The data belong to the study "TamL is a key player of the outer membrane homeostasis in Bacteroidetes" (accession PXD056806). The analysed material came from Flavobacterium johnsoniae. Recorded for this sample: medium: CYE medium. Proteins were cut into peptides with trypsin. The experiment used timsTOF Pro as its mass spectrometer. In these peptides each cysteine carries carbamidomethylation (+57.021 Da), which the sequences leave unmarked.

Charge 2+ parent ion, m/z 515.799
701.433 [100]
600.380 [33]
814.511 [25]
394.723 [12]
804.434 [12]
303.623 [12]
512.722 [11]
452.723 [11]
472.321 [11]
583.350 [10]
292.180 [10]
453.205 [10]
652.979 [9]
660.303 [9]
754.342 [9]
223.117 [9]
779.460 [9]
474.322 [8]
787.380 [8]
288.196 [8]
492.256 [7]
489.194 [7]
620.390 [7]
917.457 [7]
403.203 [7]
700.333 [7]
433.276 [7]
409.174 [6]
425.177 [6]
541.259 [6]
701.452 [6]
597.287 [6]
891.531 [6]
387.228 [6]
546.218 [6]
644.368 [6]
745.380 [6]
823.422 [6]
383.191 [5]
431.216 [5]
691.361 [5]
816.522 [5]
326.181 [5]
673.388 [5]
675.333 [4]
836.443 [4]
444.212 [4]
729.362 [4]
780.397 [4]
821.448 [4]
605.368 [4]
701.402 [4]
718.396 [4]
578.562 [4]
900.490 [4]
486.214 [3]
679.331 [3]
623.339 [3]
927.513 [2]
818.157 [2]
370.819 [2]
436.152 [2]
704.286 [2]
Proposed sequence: SEITQLALR
Confidence: 0.99
Modifications: none
Elemental formula: C44H79N13O15
Calculated monoisotopic mass: 1029.5819 Da
Explained intensity: 38%
Bond coverage: 4 of 8
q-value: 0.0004
Protein match: TraB/GumN family protein (SAMN05444388_10698, A0A1M5PXR3)
Observed mass: 1029.583 Da
Residues whose order the peaks leave open: S1-E2, L6-R9
Explained peaks: y5-NH3++ at 292.180, b4 at 431.216, y4 at 472.321, b5-H2O at 541.259, y5-NH3 at 583.350, y5 at 600.380, y6 at 701.433, y7 at 814.511